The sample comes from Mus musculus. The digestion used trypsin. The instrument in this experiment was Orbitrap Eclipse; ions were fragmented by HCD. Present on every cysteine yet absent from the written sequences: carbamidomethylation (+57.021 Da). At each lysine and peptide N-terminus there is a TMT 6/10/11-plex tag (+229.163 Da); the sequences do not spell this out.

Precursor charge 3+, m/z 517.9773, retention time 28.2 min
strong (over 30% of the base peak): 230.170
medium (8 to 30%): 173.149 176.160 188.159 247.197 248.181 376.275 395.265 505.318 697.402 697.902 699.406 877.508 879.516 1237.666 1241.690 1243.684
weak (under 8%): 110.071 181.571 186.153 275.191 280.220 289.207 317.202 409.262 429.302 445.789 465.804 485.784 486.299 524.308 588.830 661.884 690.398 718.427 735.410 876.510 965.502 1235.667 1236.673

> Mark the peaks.
- 376.275: y1 +K
- 505.318: y2 +E
- 735.410: y4 +TQ[Deamidated]
- 965.502: y6 +TE
- 409.262: b3++ +KTE
- 524.308: b5++ +TQ[Deamidated]
- 588.830: b6++ +E
- 230.170: cleaved tag

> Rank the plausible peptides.
1. KTETQ[Deamidated]EK: 0.95

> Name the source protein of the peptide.
Thymosin beta-4 (Tmsb4x, P20065), residues 26 to 32 (other genes whose proteins hold it: 1).

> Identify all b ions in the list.
b3, b5 and b6.

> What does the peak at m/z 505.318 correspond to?
At m/z 505.318 the ion is y2, which denotes the last 2 residues (EK), charge 1+.